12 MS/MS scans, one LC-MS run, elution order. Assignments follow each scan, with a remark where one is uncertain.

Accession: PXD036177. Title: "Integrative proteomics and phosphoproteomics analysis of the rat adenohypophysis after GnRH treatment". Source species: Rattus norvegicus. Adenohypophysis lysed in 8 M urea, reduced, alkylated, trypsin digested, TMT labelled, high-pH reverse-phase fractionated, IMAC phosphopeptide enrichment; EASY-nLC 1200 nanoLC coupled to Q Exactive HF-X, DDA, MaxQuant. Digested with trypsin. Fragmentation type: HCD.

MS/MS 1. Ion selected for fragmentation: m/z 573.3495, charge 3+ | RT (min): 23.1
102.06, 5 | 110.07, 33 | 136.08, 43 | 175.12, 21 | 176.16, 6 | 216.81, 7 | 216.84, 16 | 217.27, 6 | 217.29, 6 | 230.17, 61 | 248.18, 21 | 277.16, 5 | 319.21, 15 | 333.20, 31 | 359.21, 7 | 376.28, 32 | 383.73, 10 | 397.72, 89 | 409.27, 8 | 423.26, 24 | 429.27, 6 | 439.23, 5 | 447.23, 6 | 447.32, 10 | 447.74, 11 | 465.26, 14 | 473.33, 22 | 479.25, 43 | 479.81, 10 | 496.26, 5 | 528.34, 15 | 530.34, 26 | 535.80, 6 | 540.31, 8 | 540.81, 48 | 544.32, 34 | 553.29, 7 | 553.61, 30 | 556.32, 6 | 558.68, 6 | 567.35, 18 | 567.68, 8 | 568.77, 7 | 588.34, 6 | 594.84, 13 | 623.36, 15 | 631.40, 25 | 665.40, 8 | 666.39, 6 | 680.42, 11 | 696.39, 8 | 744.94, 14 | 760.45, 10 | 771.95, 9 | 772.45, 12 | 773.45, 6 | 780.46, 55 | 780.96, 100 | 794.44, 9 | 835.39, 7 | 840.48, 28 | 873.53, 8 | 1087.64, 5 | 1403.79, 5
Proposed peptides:
  [+229.1629]-EK[+229.1629]ELETGPK[+229.1629] (99%)
Molecular formula: C68[13C]12H135N14[15N]3O23 | Backbone bonds with an ion: 7 of 8 | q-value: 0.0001
Peak identities: 376.28: y1 | 473.33: y2 | 530.34: y3 | 631.40: y4 | 760.45: y5 | 873.53: y6 | 680.42: y8++ | 359.21: b1 | 423.26: b3++ | 1087.64: b5 | 544.32: b5++ | 594.84: b6++ | 623.36: b7++ | 567.35: p-H2O+++ | 567.68: p-NH3+++ | 102.06: E immonium | 230.17: cleaved tag

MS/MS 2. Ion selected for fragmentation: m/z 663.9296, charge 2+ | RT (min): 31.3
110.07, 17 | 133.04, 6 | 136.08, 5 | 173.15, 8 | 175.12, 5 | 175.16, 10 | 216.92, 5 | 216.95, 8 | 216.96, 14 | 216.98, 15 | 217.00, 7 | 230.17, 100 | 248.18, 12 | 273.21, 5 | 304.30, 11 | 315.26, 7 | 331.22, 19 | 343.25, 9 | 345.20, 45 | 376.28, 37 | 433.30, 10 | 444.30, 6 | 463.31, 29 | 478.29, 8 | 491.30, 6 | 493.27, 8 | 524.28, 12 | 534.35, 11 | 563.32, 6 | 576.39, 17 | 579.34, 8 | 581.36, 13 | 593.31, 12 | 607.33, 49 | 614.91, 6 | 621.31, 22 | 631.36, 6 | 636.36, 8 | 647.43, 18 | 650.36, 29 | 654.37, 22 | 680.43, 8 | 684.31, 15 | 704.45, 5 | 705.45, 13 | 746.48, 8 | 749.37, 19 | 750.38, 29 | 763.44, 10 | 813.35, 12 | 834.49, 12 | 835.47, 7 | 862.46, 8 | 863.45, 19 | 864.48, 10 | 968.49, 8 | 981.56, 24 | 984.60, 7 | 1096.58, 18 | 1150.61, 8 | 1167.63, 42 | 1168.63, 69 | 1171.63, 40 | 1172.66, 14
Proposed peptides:
  [+229.1629]-LTHVLTGK[+229.1629] (90%)
Molecular formula: C55[13C]8H109N13[15N]2O15 | Backbone bonds with an ion: 7 of 7 | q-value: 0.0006
Peak identities: 376.28: y1 | 433.30: y2 | 534.35: y3 | 647.43: y4 | 984.60: y7 | 343.25: b1 | 444.30: b2 | 581.36: b3 | 680.43: b4 | 315.26: a1 | 110.07: H immonium | 230.17: cleaved tag

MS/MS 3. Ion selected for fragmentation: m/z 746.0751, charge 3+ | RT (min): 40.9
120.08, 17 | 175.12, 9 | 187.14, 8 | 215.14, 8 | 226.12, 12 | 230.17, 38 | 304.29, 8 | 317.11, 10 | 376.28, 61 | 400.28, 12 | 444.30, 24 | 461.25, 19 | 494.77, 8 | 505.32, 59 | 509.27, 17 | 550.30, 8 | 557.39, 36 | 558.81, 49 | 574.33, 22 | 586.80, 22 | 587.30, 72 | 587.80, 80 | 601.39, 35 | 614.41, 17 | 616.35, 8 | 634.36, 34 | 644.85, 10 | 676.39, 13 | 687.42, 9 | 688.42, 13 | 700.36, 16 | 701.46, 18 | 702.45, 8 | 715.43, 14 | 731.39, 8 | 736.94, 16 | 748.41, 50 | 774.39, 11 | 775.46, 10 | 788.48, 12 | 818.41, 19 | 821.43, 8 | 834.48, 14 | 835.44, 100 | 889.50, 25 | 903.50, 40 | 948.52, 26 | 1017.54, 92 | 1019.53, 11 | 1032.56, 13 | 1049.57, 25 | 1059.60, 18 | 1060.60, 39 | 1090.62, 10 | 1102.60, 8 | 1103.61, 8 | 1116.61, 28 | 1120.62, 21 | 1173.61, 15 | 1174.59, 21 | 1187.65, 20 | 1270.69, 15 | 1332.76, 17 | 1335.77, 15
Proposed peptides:
  [+229.1629]-TILGSSDNVATLSNEEK[+229.1629] (99%)
Molecular formula: C89[13C]8H164N22[15N]2O35 | Backbone bonds with an ion: 14 of 16 | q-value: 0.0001
Peak identities: 376.28: y1 | 505.32: y2 | 634.36: y3 | 748.41: y4 | 835.44: y5 | 948.52: y6 | 1049.57: y7 | 1120.62: y8 | 444.30: b2 | 557.39: b3 | 614.41: b4 | 788.48: b6 | 903.50: b7 | 1017.54: b8 | 1116.61: b9 | 1187.65: b10 | 616.35: y3-H2O | 818.41: y5-NH3 | 1102.60: y8-H2O | 1270.69: b11-H2O | 187.14: internal TL-CO | 215.14: internal TL | 317.11: internal SDN | 230.17: cleaved tag | 1103.61: y8-H2O 13C
Looks chimeric with: [+229.1629]-GLFEVNPQK[+229.1629] (2+), giving 400.28: b2 | 601.39: y3 | 676.39: b4 | 715.43: y4 | 775.46: b5 | 889.50: b6 | 1090.62: y7

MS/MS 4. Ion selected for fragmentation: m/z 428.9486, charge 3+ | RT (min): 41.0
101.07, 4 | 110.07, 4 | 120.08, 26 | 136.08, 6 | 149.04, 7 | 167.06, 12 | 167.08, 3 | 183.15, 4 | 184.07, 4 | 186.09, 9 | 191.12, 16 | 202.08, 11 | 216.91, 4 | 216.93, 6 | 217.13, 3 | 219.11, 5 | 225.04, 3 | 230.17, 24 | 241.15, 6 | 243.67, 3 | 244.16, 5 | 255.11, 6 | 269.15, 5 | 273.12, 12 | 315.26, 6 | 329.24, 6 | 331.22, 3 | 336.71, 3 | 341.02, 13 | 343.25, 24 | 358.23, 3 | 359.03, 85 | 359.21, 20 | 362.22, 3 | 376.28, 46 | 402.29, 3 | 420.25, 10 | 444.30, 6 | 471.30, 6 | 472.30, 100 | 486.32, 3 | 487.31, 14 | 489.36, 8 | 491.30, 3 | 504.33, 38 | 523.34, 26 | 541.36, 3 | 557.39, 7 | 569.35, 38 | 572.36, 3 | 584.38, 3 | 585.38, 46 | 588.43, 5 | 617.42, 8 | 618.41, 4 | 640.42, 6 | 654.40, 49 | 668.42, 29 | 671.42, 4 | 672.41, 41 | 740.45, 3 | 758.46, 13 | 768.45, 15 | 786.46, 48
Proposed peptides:
  [+229.1629]-LPEVIQK[+229.1629] (95%)
Molecular formula: C54[13C]8H107N11[15N]2O15 | Backbone bonds with an ion: 5 of 6 | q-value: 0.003
Peak identities: 376.28: y1 | 504.33: y2 | 617.42: y3 | 343.25: b1 | 569.35: b3 | 668.42: b4 | 486.32: y2-H2O | 487.31: y2-NH3 | 244.16: y2-NH3++ | 315.26: a1 | 640.42: a4 | 101.07: Q immonium | 230.17: cleaved tag

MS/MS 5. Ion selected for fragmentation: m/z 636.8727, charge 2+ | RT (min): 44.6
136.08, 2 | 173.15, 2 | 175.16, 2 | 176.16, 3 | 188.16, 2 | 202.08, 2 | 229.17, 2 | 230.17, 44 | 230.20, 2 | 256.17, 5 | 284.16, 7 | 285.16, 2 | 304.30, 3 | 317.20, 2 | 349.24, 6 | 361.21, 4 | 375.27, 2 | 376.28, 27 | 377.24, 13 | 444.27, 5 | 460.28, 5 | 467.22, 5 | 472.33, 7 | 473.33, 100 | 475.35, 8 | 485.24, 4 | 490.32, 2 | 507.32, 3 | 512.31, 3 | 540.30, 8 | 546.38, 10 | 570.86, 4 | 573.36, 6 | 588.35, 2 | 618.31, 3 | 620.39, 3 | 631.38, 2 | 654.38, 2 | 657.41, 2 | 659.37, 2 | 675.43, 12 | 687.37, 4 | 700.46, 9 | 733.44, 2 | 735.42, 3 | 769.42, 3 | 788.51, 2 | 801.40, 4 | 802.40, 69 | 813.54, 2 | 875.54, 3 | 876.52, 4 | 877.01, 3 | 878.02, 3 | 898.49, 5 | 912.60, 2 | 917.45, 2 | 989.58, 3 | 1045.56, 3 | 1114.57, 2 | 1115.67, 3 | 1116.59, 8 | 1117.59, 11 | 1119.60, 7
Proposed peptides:
  [+42.0106]-AGLNSLEAVK[+229.1629] (99%)
Molecular formula: C53[13C]4H98N13[15N]O18 | Backbone bonds with an ion: 7 of 9 | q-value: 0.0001
Peak identities: 376.28: y1 | 475.35: y2 | 546.38: y3 | 675.43: y4 | 788.51: y5 | 875.54: y6 | 989.58: y7 | 284.16: b3 | 485.24: b5 | 657.41: y4-H2O | 467.22: b5-H2O | 256.17: a3 | 230.17: cleaved tag

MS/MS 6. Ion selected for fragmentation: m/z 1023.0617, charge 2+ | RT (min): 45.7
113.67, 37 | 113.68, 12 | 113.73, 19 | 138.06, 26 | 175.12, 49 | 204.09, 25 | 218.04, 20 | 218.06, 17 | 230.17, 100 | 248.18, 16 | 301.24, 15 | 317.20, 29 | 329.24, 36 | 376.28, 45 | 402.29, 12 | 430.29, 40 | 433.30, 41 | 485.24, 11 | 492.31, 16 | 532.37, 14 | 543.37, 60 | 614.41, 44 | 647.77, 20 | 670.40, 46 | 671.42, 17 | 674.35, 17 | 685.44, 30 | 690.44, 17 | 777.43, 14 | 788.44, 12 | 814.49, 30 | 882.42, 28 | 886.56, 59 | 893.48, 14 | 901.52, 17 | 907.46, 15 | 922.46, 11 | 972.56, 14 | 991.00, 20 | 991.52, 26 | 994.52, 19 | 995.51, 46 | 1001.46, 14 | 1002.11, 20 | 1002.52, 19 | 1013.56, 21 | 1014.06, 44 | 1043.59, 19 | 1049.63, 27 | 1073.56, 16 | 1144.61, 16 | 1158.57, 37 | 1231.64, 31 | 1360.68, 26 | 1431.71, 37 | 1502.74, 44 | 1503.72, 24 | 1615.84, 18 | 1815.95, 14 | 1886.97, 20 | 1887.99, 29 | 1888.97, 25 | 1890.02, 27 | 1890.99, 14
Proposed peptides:
  [+229.1629]-SLLAAESAASLQGAELER (99%)
Molecular formula: C84[13C]4H150N23[15N]O31 | Backbone bonds with an ion: 11 of 17 | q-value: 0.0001
Peak identities: 175.12: y1 | 674.35: y6 | 1002.52: y9 | 1073.56: y10 | 1144.61: y11 | 1231.64: y12 | 1360.68: y13 | 1431.71: y14 | 1502.74: y15 | 1615.84: y16 | 317.20: b1 | 430.29: b2 | 543.37: b3 | 614.41: b4 | 685.44: b5 | 814.49: b6 | 901.52: b7 | 972.56: b8 | 1043.59: b9 | 402.29: a2 | 1014.06: p-H2O++ | 230.17: cleaved tag

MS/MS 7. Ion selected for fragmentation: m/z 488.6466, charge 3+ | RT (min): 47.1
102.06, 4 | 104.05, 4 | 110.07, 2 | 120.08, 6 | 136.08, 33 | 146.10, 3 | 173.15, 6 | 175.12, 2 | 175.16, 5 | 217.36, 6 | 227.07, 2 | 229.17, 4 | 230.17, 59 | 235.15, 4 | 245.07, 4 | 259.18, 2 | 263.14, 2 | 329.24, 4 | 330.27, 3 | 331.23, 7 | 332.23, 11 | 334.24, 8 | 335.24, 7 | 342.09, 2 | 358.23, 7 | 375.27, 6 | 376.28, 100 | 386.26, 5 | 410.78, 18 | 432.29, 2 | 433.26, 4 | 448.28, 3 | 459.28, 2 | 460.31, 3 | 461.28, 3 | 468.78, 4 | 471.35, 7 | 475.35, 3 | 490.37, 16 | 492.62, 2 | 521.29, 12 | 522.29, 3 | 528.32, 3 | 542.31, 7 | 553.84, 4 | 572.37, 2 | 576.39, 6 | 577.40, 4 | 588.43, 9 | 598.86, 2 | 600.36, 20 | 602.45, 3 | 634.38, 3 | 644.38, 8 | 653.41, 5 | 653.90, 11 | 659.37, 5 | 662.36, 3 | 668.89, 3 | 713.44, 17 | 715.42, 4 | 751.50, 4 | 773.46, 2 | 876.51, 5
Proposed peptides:
  [+229.1629]-EGAIIYVIK[+229.1629] (90%)
Molecular formula: C64[13C]8H120N12[15N]2O17 | Backbone bonds with an ion: 4 of 8 | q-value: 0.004
Peak identities: 376.28: y1 | 588.43: y3 | 751.50: y4 | 600.36: b4 | 713.44: b5 | 876.51: b6 | 471.35: y2-H2O | 459.28: a3 | 572.37: a4 | 461.28: internal AIIY | 102.06: E immonium | 136.08: Y immonium | 230.17: cleaved tag

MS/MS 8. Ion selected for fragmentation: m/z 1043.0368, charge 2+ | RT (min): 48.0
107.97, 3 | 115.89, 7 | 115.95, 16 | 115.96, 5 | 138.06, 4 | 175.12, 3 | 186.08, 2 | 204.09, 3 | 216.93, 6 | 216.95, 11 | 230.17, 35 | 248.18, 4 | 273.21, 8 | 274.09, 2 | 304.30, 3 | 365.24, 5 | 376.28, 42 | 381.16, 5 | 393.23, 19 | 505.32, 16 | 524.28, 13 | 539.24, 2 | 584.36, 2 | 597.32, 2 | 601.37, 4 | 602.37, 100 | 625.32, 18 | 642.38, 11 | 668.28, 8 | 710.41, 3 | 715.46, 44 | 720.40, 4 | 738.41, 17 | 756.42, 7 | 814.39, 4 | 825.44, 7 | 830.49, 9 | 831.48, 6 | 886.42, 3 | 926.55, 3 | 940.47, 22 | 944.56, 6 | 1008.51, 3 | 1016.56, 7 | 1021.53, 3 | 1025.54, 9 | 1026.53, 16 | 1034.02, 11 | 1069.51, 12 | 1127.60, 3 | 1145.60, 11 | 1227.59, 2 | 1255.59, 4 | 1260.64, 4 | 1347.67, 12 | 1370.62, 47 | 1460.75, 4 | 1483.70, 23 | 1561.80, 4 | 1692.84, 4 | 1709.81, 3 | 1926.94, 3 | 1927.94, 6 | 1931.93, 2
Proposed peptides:
  [+229.1629]-YMTISDEWDIPEK[+229.1629] (99%)
Molecular formula: C89[13C]8H147N17[15N]2O29S | Backbone bonds with an ion: 12 of 12 | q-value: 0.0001
Peak identities: 376.28: y1 | 505.32: y2 | 602.37: y3 | 715.46: y4 | 830.49: y5 | 1016.56: y6 | 1145.60: y7 | 1260.64: y8 | 1347.67: y9 | 1460.75: y10 | 1561.80: y11 | 1692.84: y12 | 393.23: b1 | 524.28: b2 | 625.32: b3 | 738.41: b4 | 825.44: b5 | 940.47: b6 | 1069.51: b7 | 1255.59: b8 | 1370.62: b9 | 1483.70: b10 | 1709.81: b12 | 584.36: y3-H2O | 1127.60: y7-H2O | 720.40: b4-H2O | 365.24: a1 | 597.32: a3 | 710.41: a4 | 1227.59: a8 | 1034.02: p-H2O++ | 230.17: cleaved tag

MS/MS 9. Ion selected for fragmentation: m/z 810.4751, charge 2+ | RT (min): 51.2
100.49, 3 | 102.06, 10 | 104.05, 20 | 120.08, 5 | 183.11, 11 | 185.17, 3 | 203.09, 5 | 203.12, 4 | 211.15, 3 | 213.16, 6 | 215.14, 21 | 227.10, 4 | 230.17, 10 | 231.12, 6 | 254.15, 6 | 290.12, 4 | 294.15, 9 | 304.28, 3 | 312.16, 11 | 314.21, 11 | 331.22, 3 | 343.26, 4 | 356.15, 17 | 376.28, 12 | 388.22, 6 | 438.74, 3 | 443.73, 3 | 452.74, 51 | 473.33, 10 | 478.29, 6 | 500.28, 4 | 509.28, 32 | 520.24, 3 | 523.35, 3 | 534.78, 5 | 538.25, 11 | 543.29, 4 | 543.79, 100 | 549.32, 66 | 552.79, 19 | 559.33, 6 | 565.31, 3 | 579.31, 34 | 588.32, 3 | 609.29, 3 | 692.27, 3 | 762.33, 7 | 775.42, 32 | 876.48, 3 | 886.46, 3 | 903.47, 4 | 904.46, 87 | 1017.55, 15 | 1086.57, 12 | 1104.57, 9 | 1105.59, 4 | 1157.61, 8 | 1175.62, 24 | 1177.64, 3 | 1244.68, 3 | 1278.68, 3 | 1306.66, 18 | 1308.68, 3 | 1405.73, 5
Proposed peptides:
  [+229.1629]-LTDWSALLDK[+229.1629] (90%)
Molecular formula: C69[13C]8H124N14[15N]2O21 | Backbone bonds with an ion: 4 of 9 | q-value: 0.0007
Peak identities: 376.28: y1 | 343.26: b1 | 559.33: b3 | 903.47: b6 | 1244.68: b9 | 230.17: cleaved tag

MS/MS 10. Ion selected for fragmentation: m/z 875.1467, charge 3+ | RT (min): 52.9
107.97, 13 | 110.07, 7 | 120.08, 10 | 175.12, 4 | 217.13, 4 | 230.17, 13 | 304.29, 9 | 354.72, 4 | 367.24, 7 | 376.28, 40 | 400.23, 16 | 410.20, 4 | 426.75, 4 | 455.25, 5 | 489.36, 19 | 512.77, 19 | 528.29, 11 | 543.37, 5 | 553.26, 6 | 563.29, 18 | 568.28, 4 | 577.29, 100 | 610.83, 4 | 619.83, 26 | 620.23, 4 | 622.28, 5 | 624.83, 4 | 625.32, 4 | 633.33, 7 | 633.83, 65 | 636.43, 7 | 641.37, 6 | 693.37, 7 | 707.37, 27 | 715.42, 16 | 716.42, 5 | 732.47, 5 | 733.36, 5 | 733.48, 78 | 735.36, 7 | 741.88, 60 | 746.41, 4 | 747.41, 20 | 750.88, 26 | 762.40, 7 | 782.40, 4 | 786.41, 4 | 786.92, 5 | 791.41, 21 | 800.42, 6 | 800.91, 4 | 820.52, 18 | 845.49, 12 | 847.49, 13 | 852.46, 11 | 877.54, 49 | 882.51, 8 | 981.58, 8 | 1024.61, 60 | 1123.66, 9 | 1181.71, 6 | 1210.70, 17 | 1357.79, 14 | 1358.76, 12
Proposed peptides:
  [+229.1629]-TVIGDHGDELFSVFGSPFLK[+229.1629] (65%)
  [+229.1629]-TVIGDHGDEIFSVFGSPFLK[+229.1629] (35%)
I/L variants: identical fragment masses.
Peak identities under the best match: 376.28: y1 | 489.36: y2 | 636.43: y3 | 733.48: y4 | 367.24: y4++ | 820.52: y5 | 877.54: y6 | 1024.61: y7 | 1123.66: y8 | 1210.70: y9 | 1357.79: y10 | 543.37: b3 | 715.42: b5 | 852.46: b6 | 426.75: b6++ | 455.25: b7++ | 512.77: b8++ | 577.29: b9++ | 633.83: b10++ | 707.37: b11++ | 750.88: b12++ | 800.42: b13++ | 568.28: b9-H2O++ | 624.83: b10-H2O++ | 741.88: b12-H2O++ | 791.41: b13-H2O++ | 110.07: H immonium | 120.08: F immonium | 230.17: cleaved tag

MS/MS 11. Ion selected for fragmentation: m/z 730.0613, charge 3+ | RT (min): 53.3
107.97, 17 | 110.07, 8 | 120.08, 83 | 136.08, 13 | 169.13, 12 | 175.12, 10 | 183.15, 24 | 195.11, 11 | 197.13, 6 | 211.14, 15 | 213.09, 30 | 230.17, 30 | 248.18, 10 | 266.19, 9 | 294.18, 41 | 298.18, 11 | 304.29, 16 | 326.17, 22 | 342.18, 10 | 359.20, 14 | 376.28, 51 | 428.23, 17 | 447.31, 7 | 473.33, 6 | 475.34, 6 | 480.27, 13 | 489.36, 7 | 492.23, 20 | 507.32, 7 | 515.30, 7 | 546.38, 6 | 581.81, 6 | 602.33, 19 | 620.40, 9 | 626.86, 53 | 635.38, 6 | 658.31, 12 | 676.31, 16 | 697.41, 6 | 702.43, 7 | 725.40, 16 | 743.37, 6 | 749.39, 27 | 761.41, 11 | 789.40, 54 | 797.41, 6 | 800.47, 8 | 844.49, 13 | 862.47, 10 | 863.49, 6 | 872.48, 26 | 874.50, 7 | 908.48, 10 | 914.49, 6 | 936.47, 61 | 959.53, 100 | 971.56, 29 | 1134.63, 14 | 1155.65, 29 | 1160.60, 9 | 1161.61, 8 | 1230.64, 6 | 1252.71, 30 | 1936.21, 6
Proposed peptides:
  [+229.1629]-M[+15.9949]DPSLFPPVPLFSGVPSR (99%)
Molecular formula: C99[13C]4H159N22[15N]O27S | Backbone bonds with an ion: 12 of 17 | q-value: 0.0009
Peak identities: 175.12: y1 | 359.20: y3 | 515.30: y5 | 602.33: y6 | 749.39: y7 | 862.47: y8 | 959.53: y9 | 480.27: y9++ | 1155.65: y11 | 1252.71: y12 | 626.86: y12++ | 492.23: b2 | 676.31: b4 | 789.40: b5 | 936.47: b6 | 342.18: y3-NH3 | 428.23: b2-CH4SO | 658.31: b4-H2O | 725.40: b5-CH4SO | 872.48: b6-CH4SO | 761.41: a5 | 908.48: a6 | 169.13: internal PV-CO | 183.15: internal PL-CO | 195.11: internal PP | 197.13: internal PV | 211.14: internal PL | 213.09: internal DP | 294.18: internal PPV | 298.18: internal PSL | 120.08: F immonium | 230.17: cleaved tag

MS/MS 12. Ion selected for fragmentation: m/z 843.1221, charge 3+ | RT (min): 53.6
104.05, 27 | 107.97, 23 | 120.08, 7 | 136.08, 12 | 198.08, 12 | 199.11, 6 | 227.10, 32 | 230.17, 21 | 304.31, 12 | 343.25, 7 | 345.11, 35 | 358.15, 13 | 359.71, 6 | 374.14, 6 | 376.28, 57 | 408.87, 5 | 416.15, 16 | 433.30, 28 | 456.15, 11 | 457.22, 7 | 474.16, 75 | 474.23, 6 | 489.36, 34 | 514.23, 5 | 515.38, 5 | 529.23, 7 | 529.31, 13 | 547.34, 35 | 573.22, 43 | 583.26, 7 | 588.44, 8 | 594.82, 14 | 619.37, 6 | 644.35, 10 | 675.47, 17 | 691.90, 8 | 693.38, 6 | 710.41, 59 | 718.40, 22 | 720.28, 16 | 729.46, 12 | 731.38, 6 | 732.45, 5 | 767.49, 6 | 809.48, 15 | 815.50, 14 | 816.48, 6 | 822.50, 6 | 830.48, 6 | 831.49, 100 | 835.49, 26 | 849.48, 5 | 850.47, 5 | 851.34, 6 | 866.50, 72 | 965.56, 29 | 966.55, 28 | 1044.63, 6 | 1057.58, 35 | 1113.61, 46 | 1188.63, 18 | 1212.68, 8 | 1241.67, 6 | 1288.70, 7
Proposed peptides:
  [+229.1629]-DM[+15.9949]IILPEMVGSMVGVYNGK[+229.1629] (99%)
Molecular formula: C106[13C]8H189N23[15N]2O32S3 | Backbone bonds with an ion: 11 of 18 | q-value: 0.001
Peak identities: 376.28: y1 | 433.30: y2 | 547.34: y3 | 710.41: y4 | 809.48: y5 | 866.50: y6 | 965.56: y7 | 718.40: b4 | 831.49: b5 | 1057.58: b7 | 1188.63: b8 | 693.38: y4-NH3 | 849.48: y6-NH3 | 474.23: b2-H2O | 767.49: b5-CH4SO | 199.11: internal PE-CO | 227.10: internal PE | 514.23: internal PEMVG | 104.05: M immonium | 136.08: Y immonium | 230.17: cleaved tag